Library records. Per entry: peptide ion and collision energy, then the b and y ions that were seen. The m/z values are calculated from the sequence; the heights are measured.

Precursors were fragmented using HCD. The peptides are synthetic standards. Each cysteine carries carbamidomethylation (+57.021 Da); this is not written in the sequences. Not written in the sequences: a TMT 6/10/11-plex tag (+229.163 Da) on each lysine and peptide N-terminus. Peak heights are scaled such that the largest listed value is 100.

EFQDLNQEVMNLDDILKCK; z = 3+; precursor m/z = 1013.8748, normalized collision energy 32
359.2128 33 b1
376.2757 83 y1
447.2858 14 y3++
503.8278 14 y4++
506.2812 19 b2
536.3064 39 y2
560.3698 62 y5++
617.8833 50 y6++
634.3398 23 b3
675.3968 8 y7++
731.9388 9 y8++
749.3668 100 b4
788.9603 14 y9++
854.4805 30 y10++
862.4508 47 b5
893.5643 28 y3
904.0147 9 y11++
968.5360 14 y12++
976.4937 41 b6
1006.6483 25 y4
1032.5653 5 y13++
1089.5868 6 y14++
1104.5522 22 b7
1119.7324 12 y5
1146.1288 17 y15++
1203.6423 6 y16++
1233.5948 42 b8
1234.7594 12 y6
1252.6589 9 b17++
1332.6633 28 b9
1341.2058 5 y18++
1349.7863 30 y7
1462.8704 11 y8
1576.9133 16 y9
1690.8308 5 b12
1707.9537 12 y10
1805.8578 6 b13
1920.8846 8 b14

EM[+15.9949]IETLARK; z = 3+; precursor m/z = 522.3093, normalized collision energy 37
266.6920 2 y2++
302.2106 5 y3++
358.7527 12 y4++
359.2128 22 b1
376.2757 42 y1
409.2765 100 y5++
473.7978 7 y6++
506.2482 13 b2
530.3398 18 y7++
595.3260 3 b8++
603.4139 2 y3
603.8575 5 y8++
619.3323 11 b3
748.3749 16 b4
817.5457 3 y5
849.4225 9 b5
946.5883 3 y6
962.5066 1 b6

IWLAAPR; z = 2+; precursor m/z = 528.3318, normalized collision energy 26
175.1190 3 y1
272.1717 2 y2
343.2543 7 b1
529.3336 100 b2
642.4177 1 b3
713.4093 4 y6
784.4919 3 b5

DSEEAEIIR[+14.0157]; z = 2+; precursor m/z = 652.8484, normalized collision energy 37
189.1346 100 y1
302.2187 12 y2
345.1971 30 b1
415.3027 18 y3
432.2292 7 b2
544.3453 3 y4
561.2718 15 b3
615.3824 17 y5
690.3144 28 b4
744.4250 10 y6
761.3515 26 b5
873.4677 4 y7
890.3940 82 b6
960.4996 26 y8
1003.4781 35 b7
1116.5623 9 b8

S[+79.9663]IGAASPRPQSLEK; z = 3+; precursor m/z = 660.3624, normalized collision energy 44
376.2757 100 y1
397.1686 26 b1
465.7765 7 y6++
505.3183 37 y2
567.2741 11 b3
592.3535 10 y8++
618.4024 19 y3
638.3112 11 b4
671.3880 5 y10++
705.4344 36 y4
709.3483 4 b5
735.4173 9 y12++
833.4930 11 y5
930.5458 32 y6

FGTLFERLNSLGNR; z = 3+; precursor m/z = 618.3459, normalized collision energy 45
175.1190 88 y1
289.1619 4 y2
346.1833 25 y3
377.2386 23 b1
434.2601 32 b2
459.2674 16 y4
465.2674 13 y8++
535.3077 100 b3
540.8056 11 b7++
546.2994 29 y5
597.3477 2 b8++
603.3229 2 y10++
648.3918 75 b4
654.3691 13 b9++
659.8649 3 y11++
660.3423 45 y6
697.8851 7 b10++
710.3888 2 y12++
738.8995 5 y13++
754.4271 3 b11++
773.4265 41 y7
782.9379 2 b12++
795.4603 33 b5
839.9594 4 b13++
924.5028 16 b6
1307.7310 3 b9

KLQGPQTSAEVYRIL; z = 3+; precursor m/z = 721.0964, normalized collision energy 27
132.1019 4 y1
245.1860 10 y2
294.2177 13 b1++
350.7597 25 b2++
401.2871 12 y3
414.7890 100 b3++
443.2997 43 b4++
491.8261 10 b5++
555.8554 62 b6++
564.3504 12 y4
587.4281 9 b1
606.3793 39 b7++
638.8484 12 y11++
649.8953 35 b8++
663.4188 35 y5
685.4138 39 b9++
749.9351 78 b10++
792.4614 20 y6
799.4693 42 b11++
828.5707 9 b3
863.4985 17 y7
881.0010 12 b12++
885.5922 17 b4
950.5306 49 y8
1051.5782 19 y9
1333.7111 10 y12

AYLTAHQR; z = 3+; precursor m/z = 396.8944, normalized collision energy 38
175.1190 36 y1
220.6219 27 y3++
256.1404 7 y4++
301.2073 64 b1
303.1775 30 y2
306.6642 3 y5++
440.2365 37 y3
464.2707 100 b2
511.2736 33 y4
577.3547 30 b3
612.3212 19 y5
678.4024 11 b4
725.4053 2 y6
749.4395 2 b5

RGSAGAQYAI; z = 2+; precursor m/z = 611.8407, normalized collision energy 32
132.1019 7 y1
203.1390 13 y2
365.2139 4 b6++
366.2024 3 y3
386.2713 2 b1
429.2432 76 b7++
510.7748 100 b8++
546.2934 98 b9++
601.3619 1 b4
658.3834 1 b5
729.4205 5 b6
857.4791 20 b7
1020.5424 5 b8
1091.5795 3 b9